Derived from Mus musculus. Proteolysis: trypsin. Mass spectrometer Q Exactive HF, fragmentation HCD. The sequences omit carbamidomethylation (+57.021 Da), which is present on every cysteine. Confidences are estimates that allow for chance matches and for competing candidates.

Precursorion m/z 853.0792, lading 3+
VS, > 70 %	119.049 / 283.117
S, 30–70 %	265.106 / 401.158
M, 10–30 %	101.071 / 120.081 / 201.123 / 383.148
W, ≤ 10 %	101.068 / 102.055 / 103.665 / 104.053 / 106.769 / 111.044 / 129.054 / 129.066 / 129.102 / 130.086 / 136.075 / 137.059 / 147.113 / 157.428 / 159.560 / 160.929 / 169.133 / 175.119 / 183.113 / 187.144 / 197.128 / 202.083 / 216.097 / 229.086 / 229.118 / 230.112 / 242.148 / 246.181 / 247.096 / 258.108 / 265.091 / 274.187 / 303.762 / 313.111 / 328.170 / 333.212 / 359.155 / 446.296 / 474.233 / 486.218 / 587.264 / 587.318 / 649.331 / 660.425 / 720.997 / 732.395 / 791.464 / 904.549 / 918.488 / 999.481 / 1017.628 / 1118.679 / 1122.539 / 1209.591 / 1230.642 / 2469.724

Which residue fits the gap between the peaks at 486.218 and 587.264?
The separation is 101.046, consistent with threonine (T) at residue mass 101.048.

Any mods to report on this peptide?
No, there is none to report.

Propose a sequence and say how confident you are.
#1 DLQETMDMMESQTLLMTLLSVK: 99%

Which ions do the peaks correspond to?
ion	m/z
Imm-Q	101.071
Imm-E	102.055
Imm-M	104.053
y1-H2O	129.102
y1-NH3	130.086
y1	147.113
a2	201.123
b2	229.118
y2	246.181
y3	333.212
y4	446.296
b4	486.218
b5	587.264
y6	660.425
y7	791.464
y8	904.549
y9	1017.628
y10	1118.679

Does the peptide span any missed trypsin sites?
Missed sites: 0.